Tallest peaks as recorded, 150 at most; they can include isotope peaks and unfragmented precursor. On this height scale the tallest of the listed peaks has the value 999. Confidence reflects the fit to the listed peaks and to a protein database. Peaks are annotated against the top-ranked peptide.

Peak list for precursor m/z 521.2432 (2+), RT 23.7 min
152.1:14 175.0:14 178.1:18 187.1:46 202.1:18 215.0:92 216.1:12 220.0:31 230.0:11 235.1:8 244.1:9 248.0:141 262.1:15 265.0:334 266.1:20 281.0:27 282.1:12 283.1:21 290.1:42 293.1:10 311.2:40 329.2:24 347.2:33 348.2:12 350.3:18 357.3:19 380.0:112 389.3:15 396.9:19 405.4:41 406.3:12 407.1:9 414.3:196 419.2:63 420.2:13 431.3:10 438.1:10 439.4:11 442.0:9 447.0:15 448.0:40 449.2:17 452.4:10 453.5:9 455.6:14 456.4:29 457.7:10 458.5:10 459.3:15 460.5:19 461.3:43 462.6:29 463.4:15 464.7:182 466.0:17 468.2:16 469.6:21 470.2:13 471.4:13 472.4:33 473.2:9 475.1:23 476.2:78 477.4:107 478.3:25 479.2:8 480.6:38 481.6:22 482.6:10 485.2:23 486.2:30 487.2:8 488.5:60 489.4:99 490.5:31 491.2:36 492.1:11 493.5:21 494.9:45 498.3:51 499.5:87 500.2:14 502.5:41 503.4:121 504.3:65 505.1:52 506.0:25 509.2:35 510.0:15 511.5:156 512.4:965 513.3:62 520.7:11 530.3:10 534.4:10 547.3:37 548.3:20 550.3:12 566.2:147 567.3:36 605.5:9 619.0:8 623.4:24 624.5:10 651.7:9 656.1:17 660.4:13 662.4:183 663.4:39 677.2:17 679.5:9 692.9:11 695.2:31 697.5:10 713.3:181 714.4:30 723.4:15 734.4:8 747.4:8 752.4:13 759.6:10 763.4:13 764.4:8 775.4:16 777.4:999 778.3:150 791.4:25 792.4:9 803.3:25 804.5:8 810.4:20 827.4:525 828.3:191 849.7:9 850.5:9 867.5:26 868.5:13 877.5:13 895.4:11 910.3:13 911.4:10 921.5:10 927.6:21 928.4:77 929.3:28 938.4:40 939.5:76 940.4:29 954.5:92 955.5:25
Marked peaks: 290.1 (y2), 419.2 (y3), 566.2 (y4), 713.3 (y5), 827.4 (y6), 414.3 (y6^2+), 928.4 (y7), 464.7 (y7^2+), 215.0 (b2), 329.2 (b3), 476.2 (b4), 623.4 (b5), 695.2 (y5-H2O), 311.2 (b3-H2O), 187.1 (a2), 512.4 (precursor-H2O^2+), 420.2 (y3 13C), 567.3 (y4 13C), 624.5 (b5 13C), 714.4 (y5 13C), 828.3 (y6 13C), 929.3 (y7 13C)
Putative peptide: LTNFM[Oxidation]EDR
Estimated confidence: 90%
Alternative assignments: n/a
Modified residues: oxidation on M5
Formula: C43H68N12O16S
Calculated monoisotopic mass: 1040.4597 Da
Precursor error: +11.7 ppm
Cleavages seen: 6 of 7
Precursor neutral mass: 1040.472 Da
Residues whose order the peaks leave open: D7-R8

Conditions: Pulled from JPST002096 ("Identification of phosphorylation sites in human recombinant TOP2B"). The sample was prepared from Homo sapiens. The study asks how ERK1 and ERK2 regulate TOP2B during immediate early gene transcription. Recombinant deubiquitinated human TOP2B purified from HEK293 cells was phosphorylated in vitro by ERK1 or ERK2 forms, or given kinase storage buffer only, and the TOP2B gel band was analysed to map phosphorylation sites. Sample conditions: strain: HEK293 (protein source); material: recombinant deubiquitinated TOP2B protein, gel band; treatment: ERK2 kinase; method: nano C18 LC-MS/MS, LTQ-Orbitrap Velos Pro, CID top-10. Digested with trypsin. Dissociation method: CID. MS2 resolution: low (0.5 m/z tolerance).